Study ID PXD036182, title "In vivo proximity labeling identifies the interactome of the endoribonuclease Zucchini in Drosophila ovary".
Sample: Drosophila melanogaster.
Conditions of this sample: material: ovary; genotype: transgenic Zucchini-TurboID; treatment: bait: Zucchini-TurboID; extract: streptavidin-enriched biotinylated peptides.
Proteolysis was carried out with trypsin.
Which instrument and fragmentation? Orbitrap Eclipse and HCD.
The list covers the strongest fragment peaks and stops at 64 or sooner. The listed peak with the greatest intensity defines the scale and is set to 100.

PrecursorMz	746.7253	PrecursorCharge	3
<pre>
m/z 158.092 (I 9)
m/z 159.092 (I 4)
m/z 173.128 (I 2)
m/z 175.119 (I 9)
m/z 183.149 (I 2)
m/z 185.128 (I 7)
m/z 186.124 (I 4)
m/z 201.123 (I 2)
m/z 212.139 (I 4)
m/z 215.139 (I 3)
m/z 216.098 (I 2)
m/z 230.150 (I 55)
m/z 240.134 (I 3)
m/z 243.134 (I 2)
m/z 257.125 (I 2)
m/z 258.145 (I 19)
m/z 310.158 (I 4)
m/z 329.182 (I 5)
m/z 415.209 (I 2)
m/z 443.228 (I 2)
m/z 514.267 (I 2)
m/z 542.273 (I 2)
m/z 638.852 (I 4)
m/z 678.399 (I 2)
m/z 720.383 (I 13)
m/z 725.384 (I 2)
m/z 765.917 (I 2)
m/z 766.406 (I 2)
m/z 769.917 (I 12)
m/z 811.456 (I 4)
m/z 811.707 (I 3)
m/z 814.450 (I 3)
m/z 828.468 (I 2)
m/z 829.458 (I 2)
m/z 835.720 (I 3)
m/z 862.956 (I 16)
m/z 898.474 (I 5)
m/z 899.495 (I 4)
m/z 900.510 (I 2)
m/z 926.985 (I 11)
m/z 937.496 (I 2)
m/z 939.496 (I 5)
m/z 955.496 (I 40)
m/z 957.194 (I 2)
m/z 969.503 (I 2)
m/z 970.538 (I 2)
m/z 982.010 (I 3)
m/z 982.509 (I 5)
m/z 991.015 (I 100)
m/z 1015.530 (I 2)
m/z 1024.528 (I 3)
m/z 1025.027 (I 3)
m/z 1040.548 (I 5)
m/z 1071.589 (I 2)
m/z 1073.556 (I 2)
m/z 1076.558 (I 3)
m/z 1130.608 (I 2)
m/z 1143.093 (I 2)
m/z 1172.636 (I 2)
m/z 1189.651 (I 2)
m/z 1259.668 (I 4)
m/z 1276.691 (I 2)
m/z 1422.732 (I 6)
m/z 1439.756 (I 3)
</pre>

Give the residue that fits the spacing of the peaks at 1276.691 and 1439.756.
The spacing of 163.065 matches tyrosine (Y), whose residue mass is 163.063.

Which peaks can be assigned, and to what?
  175.119 y(1) +R
  1276.691 y(13)
  638.852 y(13)(2+)
  1439.756 y(14) +Y
  720.383 y(14)(2+)
  769.917 y(15)(2+) +V
  862.956 y(16)(2+) +W
  898.474 y(17)(2+) +A
  926.985 y(18)(2+) +G
  955.496 y(19)(2+) +G
  991.015 y(20)(2+) +A
  1040.548 y(21)(2+) +V
  258.145 b(2) +(cam)-TV
  329.182 b(3) +A
  443.228 b(5) +GG
  158.092 y(1)-NH3
  828.468 y(8)-NH3
  970.538 y(10)-NH3
  1071.589 y(11)-NH3
  1172.636 y(12)-NH3
  1259.668 y(13)-NH3
  1422.732 y(14)-NH3
  982.010 y(20)-H2O(2+)
  982.509 y(20)-NH3(2+)
  240.134 b(2)-H2O
  230.150 a(2)
  257.125 internal AGGA
  159.092 W immonium

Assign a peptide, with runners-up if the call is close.
(cam)-TVAGGAWVYSTTAAASVRSAVR [fairly high]

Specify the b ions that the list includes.
b2, b3 and b5.